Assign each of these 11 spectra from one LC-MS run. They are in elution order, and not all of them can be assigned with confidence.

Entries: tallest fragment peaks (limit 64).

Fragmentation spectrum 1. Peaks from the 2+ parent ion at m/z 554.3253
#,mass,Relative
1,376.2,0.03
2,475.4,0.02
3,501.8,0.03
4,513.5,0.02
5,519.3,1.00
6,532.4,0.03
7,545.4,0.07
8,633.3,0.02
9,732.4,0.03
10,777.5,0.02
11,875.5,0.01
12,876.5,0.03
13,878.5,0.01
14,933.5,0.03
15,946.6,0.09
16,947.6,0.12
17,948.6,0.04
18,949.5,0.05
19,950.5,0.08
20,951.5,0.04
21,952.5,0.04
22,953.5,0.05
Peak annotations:
| m/z | ion |
|---|---|
| 376.2 | b1+ |
| 475.4 | b2+ |
| 532.4 | y5+ |
| 545.4 | p-H2O++ |
| 633.3 | y6+ |
| 732.4 | y7+ |
| 777.5 | b5+ |
| 876.5 | b6+ |
| 933.5 | b7+ |
Candidate peptides:
1. [TMTpro]-AVTSNVGR 90%
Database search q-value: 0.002 | Protein match: Acyl-CoA:diacylglycerol acyltransferase (KY5_0218c, A0A291Q153) | Species: Streptomyces formicae | Neutral mass: 1106.636 Da

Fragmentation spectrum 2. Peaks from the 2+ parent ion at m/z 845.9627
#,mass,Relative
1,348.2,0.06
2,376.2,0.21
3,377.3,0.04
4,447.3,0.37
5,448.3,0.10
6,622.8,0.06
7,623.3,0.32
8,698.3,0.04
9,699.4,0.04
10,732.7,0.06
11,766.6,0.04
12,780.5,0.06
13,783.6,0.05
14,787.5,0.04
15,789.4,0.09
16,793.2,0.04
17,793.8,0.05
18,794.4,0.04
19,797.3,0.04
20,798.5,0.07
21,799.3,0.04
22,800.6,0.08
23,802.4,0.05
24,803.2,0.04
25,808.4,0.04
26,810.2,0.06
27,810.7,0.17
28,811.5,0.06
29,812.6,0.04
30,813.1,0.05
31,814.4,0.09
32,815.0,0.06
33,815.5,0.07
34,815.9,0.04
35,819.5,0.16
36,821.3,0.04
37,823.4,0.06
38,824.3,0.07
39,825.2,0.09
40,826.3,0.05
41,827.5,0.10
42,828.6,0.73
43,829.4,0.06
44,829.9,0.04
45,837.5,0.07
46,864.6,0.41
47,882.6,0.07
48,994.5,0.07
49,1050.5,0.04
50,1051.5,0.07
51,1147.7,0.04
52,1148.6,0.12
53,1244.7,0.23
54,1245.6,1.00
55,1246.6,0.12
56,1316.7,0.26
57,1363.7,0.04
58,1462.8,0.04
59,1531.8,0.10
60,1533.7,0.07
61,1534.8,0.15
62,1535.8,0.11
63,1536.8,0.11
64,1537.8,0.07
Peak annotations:
| m/z | ion |
|---|---|
| 348.2 | a1+ |
| 376.2 | b1+ |
| 377.3 | b1+ 13C |
| 447.3 | b2+ |
| 448.3 | b2+ 13C |
| 623.3 | b4-H2O+ or y14++ |
| 698.3 | b5+ |
| 864.6 | a7+ |
| 1050.5 | y12+ |
| 1147.7 | y13+ |
| 1244.7 | y14+ |
Candidate peptides:
1. [TMTpro]-AAPPGPPGGPTASPGR 70%
Neutral mass: 1689.911 Da

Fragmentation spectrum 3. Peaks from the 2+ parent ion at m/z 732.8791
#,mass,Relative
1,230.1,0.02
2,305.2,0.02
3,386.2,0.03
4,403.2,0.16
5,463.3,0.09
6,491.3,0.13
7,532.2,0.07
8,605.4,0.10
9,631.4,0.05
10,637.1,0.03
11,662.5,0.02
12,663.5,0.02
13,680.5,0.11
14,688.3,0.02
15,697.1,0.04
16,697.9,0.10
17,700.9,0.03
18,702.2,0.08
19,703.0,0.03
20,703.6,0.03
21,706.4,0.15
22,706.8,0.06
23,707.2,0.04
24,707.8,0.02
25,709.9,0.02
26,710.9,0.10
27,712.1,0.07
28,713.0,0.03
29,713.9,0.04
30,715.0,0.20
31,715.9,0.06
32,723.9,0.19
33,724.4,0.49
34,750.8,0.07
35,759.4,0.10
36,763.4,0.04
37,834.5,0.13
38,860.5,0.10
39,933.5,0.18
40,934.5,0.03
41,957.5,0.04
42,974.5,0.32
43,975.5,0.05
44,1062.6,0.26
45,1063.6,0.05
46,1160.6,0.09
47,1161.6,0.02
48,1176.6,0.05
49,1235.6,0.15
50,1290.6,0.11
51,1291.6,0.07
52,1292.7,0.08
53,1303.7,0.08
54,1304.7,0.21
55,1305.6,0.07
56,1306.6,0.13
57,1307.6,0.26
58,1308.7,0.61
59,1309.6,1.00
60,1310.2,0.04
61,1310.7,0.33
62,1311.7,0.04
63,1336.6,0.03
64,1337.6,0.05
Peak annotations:
| m/z | ion |
|---|---|
| 386.2 | y3-NH3+ |
| 403.2 | y3+ |
| 463.3 | a1+ |
| 491.3 | b1+ |
| 532.2 | y4+ |
| 605.4 | b2+ |
| 631.4 | y5+ |
| 706.4 | b3+ |
| 723.9 | p-H2O++ |
| 759.4 | y7+ |
| 763.4 | b4+ |
| 834.5 | b5+ |
| 860.5 | y8+ |
| 933.5 | b6+ |
| 934.5 | b6+ 13C |
| 957.5 | y9-NH3+ |
| 974.5 | y9+ |
| 975.5 | y9+ 13C |
| 1062.6 | b7+ |
| 1063.6 | b7+ 13C |
| 1176.6 | b8+ |
| 1290.6 | b9+ |
| 1291.6 | b9+ 13C |
Candidate peptides:
1. [TMTpro]-WNTGAVENNR 99%
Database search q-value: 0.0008 | Protein match: Glutamine synthetase (KY5_2186, A0A291Q6Z0) | Species: Streptomyces formicae | Neutral mass: 1463.744 Da

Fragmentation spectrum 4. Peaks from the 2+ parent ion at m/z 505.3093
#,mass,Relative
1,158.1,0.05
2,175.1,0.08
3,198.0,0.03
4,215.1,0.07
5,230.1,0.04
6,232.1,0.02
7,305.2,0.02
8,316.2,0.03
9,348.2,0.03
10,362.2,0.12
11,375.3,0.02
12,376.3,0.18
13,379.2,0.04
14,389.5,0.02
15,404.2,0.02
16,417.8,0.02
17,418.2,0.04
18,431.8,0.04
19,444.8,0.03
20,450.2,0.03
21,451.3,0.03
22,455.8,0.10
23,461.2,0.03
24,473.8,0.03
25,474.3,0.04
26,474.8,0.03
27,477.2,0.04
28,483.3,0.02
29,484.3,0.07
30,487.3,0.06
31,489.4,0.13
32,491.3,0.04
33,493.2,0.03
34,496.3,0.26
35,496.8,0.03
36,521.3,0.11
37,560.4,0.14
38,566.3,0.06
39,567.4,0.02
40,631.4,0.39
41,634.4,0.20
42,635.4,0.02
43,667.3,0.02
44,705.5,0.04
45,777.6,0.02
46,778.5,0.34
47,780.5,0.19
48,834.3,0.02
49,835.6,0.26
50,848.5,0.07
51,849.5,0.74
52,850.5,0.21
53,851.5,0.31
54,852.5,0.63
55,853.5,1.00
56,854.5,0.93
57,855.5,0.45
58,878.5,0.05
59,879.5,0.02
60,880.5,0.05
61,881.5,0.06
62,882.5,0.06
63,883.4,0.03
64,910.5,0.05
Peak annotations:
| m/z | ion |
|---|---|
| 158.1 | y1-NH3+ |
| 175.1 | y1+ |
| 215.1 | y2-NH3+ |
| 232.1 | y2+ |
| 348.2 | a1+ |
| 362.2 | y3-NH3+ |
| 376.3 | b1+ |
| 379.2 | y3+ |
| 450.2 | y4+ |
| 489.4 | b2+ |
| 496.3 | p-H2O++ |
| 521.3 | y5+ |
| 560.4 | b3+ |
| 631.4 | b4+ |
| 634.4 | y6+ |
| 635.4 | y6+ 13C |
| 778.5 | b5+ |
| 835.6 | b6+ |
Candidate peptides:
1. [TMTpro]-AIAAFGR 99%
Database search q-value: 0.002 | Neutral mass: 1008.604 Da

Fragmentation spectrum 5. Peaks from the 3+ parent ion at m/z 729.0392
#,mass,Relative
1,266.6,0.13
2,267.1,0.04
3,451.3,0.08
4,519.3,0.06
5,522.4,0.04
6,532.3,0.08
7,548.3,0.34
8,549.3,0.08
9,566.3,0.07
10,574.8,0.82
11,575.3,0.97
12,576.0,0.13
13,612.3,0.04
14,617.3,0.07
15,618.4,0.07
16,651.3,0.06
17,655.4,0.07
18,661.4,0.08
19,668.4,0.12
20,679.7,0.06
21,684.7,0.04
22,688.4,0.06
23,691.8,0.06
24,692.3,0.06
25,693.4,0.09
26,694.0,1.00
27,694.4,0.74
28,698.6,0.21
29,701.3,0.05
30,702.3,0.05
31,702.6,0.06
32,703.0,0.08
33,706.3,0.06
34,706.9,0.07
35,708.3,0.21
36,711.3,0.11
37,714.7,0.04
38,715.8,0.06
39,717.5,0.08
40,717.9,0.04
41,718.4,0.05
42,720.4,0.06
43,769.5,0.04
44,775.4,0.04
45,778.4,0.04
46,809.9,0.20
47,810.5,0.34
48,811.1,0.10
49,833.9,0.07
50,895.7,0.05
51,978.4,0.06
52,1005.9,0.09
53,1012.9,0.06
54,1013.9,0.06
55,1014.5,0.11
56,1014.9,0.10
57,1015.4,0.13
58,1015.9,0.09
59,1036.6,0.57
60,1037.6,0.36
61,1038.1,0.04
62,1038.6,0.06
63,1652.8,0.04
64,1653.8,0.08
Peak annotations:
| m/z | ion |
|---|---|
| 266.6 | y5++ |
| 519.3 | b2+ |
| 532.3 | y5+ |
| 574.8 | y11++ |
| 618.4 | b3+ |
| 717.5 | b4+ |
| 769.5 | b12++ |
| 775.4 | y8+ |
| 1005.9 | b17++ |
| 1036.6 | b7+ |
| 1037.6 | b7+ 13C |
| 1652.8 | b13+ |
Candidate peptides:
1. [TMTpro]-VDVVFGDPFEAGDGSGRR picked at isotope +1 75%
Neutral mass: 2184.096 Da (M+1 peak)

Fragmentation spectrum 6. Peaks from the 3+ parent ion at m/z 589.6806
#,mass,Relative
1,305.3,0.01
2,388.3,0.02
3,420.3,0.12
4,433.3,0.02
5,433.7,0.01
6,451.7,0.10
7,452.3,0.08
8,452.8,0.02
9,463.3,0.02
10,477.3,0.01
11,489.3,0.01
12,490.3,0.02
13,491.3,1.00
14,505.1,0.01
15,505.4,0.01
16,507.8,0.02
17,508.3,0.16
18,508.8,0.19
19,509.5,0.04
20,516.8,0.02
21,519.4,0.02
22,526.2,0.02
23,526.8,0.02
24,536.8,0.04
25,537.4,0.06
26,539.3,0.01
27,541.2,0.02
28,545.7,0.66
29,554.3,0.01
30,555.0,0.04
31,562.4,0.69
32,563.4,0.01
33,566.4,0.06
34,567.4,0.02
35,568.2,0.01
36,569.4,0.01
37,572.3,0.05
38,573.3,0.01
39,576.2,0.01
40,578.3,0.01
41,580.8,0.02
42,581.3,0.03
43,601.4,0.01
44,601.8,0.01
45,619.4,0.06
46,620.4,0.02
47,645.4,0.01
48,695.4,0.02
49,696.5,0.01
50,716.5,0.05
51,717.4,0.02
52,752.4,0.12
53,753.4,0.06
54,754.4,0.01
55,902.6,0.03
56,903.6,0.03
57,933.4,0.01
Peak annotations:
| m/z | ion |
|---|---|
| 451.7 | b5++ |
| 508.3 | b6++ |
| 536.8 | b7++ |
| 566.4 | y2+ |
| 567.4 | y2+ 13C |
| 716.5 | b4+ |
| 717.4 | b4+ 13C |
| 752.4 | y4+ |
| 753.4 | y4+ 13C |
| 902.6 | b5+ |
Candidate peptides:
1. [TMTpro]-QLVAWLGEK[TMTpro]D 90%
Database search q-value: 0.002 | Protein match: Aminopeptidase N (KY5_1979c, A0A291Q691) | Species: Streptomyces formicae | Neutral mass: 1766.020 Da

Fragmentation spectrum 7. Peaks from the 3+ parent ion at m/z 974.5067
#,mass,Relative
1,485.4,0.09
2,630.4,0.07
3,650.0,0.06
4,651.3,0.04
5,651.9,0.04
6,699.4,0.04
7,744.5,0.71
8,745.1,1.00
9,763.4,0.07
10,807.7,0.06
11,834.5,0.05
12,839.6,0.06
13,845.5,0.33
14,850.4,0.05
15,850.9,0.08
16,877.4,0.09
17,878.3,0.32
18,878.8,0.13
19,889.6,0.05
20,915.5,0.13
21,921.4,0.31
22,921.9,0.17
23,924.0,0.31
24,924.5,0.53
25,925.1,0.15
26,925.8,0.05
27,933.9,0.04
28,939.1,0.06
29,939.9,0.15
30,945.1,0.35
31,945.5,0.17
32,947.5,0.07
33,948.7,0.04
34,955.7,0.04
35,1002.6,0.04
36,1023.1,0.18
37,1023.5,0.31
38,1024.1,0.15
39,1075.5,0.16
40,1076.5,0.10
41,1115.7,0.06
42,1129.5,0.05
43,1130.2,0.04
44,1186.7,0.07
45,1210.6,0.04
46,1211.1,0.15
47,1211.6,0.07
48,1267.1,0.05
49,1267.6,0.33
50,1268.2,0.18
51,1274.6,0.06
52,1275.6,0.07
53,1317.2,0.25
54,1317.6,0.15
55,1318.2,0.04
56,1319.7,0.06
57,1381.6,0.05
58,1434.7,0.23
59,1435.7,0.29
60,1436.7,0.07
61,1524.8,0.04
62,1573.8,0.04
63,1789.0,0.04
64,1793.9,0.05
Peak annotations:
| m/z | ion |
|---|---|
| 485.4 | b7++ |
| 651.3 | b11++ |
| 744.5 | b13++ |
| 839.6 | b6-NH3+ |
| 850.9 | b15++ |
| 877.4 | y8+ |
| 924.0 | b16++ |
| 1023.5 | b18++ |
| 1075.5 | y10+ |
| 1076.5 | y10+ 13C |
| 1210.6 | b21++ |
| 1267.6 | b22++ |
| 1317.2 | b23++ |
| 1319.7 | y12-H2O+ |
| 1434.7 | y13+ |
Candidate peptides:
1. [TMTpro]-AAGRPVIGFGAGEPDFPTPDYIVEAA 90%
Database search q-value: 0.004 | Neutral mass: 2920.498 Da

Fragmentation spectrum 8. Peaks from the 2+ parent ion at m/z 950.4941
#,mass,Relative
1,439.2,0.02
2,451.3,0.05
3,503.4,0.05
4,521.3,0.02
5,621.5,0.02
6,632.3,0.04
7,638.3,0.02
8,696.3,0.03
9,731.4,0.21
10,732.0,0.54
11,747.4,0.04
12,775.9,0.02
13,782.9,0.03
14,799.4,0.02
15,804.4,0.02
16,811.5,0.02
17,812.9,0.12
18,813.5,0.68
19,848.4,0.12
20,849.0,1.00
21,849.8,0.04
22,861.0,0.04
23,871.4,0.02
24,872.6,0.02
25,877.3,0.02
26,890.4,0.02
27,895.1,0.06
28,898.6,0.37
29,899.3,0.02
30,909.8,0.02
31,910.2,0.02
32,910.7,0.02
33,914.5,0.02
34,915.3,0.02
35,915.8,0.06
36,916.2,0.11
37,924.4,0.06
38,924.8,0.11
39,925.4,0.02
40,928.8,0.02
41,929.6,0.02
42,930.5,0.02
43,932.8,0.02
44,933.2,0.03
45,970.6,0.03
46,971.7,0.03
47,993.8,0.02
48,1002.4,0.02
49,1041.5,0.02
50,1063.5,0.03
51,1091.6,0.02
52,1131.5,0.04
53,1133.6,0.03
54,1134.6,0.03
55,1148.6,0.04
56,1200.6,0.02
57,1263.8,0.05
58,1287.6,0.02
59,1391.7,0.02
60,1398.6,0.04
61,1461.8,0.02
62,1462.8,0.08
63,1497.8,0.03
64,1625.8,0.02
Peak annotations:
| m/z | ion |
|---|---|
| 439.2 | y3+ |
| 503.4 | b2+ |
| 638.3 | y5+ |
| 970.6 | b7+ |
| 1133.6 | b8+ |
| 1461.8 | b11+ |
Candidate peptides:
1. [TMTpro]-VVPAAEVYEQAYAW 85%
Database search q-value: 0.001 | Protein match: enoyl-CoA hydratase (KY5_5599, A0A291QGH4) | Species: Streptomyces formicae | Neutral mass: 1898.974 Da

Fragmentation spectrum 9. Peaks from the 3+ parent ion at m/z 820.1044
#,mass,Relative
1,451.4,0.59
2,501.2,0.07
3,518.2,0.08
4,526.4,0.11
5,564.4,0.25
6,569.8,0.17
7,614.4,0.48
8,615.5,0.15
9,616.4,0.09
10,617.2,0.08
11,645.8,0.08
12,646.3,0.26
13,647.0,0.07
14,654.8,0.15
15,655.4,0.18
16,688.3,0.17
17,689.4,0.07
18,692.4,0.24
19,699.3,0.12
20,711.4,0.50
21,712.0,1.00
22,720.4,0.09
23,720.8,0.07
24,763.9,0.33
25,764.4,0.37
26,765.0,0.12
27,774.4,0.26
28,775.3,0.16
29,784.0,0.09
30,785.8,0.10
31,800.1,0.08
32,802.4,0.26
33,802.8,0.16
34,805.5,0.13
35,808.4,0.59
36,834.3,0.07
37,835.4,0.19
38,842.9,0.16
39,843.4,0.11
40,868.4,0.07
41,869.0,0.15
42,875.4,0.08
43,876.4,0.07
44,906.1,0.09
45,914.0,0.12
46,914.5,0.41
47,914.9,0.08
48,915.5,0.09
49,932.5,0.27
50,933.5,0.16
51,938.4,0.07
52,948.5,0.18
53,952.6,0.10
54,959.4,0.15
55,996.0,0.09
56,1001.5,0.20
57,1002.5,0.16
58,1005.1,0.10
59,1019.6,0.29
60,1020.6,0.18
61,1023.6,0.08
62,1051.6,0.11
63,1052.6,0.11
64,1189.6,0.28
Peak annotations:
| m/z | ion |
|---|---|
| 451.4 | y1+ |
| 614.4 | y2+ |
| 615.5 | y2+ 13C |
| 711.4 | b10-H2O++ |
| 720.4 | b10++ |
| 764.4 | b11++ |
| 774.4 | y3+ |
| 775.3 | y3+ 13C |
| 842.9 | b13++ |
| 875.4 | y4+ |
| 914.0 | b14-H2O++ |
| 932.5 | y5+ |
| 933.5 | y5+ 13C |
| 938.4 | b5+ |
| 1019.6 | y6+ |
| 1020.6 | y6+ 13C |
| 1023.6 | a6+ |
| 1051.6 | b6+ |
Candidate peptides:
1. [TMTpro]-VYLEEISSTLSGTC[Carbamidomethyl]YK[TMTpro] 99%
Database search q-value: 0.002 | Protein match: Desferrioxamine E biosynthesis protein DesD, Siderophore synthetase superfamily, group C, Siderophore synthetase component, ligase (KY5_2924, A0A291Q8I5) | Species: Streptomyces formicae | Neutral mass: 2457.291 Da

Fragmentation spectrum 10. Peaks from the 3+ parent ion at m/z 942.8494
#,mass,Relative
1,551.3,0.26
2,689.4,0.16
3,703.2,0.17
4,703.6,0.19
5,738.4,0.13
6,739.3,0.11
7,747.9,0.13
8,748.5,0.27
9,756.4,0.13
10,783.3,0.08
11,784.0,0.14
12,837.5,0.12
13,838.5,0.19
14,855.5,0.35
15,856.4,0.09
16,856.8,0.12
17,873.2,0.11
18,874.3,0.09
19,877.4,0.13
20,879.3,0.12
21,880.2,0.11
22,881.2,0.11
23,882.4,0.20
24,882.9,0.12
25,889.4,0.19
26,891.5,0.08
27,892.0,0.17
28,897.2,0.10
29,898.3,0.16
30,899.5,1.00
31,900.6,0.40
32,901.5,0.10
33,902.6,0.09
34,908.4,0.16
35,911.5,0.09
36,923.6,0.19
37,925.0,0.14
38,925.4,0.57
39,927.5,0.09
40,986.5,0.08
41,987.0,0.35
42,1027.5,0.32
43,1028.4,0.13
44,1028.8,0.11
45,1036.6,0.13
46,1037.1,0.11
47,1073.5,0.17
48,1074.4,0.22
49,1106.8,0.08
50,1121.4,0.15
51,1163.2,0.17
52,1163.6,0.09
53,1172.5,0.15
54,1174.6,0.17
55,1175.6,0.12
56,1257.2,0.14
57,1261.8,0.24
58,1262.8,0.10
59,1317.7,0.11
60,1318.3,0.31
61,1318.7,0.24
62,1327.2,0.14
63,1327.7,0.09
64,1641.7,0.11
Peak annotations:
| m/z | ion |
|---|---|
| 689.4 | y7+ |
| 703.6 | b15-H2O++ |
| 747.9 | b16++ |
| 756.4 | b8+ |
| 855.5 | b9+ |
| 856.4 | b9+ 13C |
| 891.5 | b19-H2O++ |
| 899.5 | y9+ |
| 987.0 | y20++ |
| 1027.5 | y10+ |
| 1028.4 | y10+ 13C |
| 1121.4 | y23++ |
| 1174.6 | y11+ |
| 1175.6 | y11+ 13C |
| 1257.2 | y26++ |
| 1261.8 | y12+ |
| 1262.8 | y12+ 13C |
| 1317.7 | b28-H2O++ |
| 1327.2 | b28++ |
Candidate peptides:
1. NSIGITGIVPEAVTAAASFQPLGTAATIR 90%
Protein match: Putative serine protease (KY5_1493, A0A291Q463) | Species: Streptomyces formicae | Neutral mass: 2825.526 Da

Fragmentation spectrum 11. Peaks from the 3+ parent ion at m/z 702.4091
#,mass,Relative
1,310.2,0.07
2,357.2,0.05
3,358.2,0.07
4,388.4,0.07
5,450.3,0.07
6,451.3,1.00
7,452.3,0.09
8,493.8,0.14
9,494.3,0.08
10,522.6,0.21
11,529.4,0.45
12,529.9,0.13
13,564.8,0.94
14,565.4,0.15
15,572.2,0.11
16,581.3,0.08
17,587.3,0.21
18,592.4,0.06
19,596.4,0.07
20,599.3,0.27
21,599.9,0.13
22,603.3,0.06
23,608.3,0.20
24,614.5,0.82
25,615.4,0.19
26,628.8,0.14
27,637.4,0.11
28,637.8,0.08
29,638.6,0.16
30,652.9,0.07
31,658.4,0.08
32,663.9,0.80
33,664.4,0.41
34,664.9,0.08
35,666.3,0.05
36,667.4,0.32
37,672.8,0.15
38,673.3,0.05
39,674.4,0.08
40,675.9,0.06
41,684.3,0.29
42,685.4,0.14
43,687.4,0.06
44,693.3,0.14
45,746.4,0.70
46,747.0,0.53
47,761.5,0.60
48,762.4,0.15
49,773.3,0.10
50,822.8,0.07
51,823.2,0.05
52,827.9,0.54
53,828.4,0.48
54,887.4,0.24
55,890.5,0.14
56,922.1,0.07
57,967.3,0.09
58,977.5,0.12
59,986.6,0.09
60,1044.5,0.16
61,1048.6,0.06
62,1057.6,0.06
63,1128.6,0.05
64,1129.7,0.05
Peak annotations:
| m/z | ion |
|---|---|
| 451.3 | y1+ |
| 452.3 | y1+ 13C |
| 493.8 | b7++ |
| 529.4 | b8++ |
| 564.8 | b9++ |
| 596.4 | y2-H2O+ |
| 599.3 | b10-H2O++ |
| 608.3 | b10++ |
| 614.5 | y2+ |
| 615.4 | y2+ 13C |
| 658.4 | y9-H2O++ |
| 663.9 | b11-H2O++ |
| 667.4 | y9++ |
| 672.8 | b11++ |
| 746.4 | b12++ |
| 761.5 | y3+ |
| 762.4 | y3+ 13C |
| 827.9 | b13++ |
| 887.4 | b6+ |
| 890.5 | y4+ |
| 977.5 | y5+ |
| 986.6 | b7+ |
| 1048.6 | y6+ |
| 1057.6 | b8+ |
| 1128.6 | b9+ |
Candidate peptides:
1. [TMTpro]-IGLALDVAASEFYK[TMTpro] 99%
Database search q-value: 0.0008 | Protein match: Enolase (eno, A0A291Q9C5) | Species: Streptomyces formicae | Neutral mass: 2104.205 Da

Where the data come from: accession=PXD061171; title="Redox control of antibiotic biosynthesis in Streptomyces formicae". The sample material stems from Streptomyces formicae. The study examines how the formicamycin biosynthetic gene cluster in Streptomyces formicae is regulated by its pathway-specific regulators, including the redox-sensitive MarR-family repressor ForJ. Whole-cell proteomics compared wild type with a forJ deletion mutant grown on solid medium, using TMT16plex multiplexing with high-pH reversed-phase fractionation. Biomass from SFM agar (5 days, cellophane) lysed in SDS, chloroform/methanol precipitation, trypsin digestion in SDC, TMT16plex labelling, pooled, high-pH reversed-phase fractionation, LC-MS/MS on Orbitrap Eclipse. Digestion was done with trypsin. MS instrument: Orbitrap Eclipse | fragmentation: CID. Fragment m/z values are accurate only to about 0.5.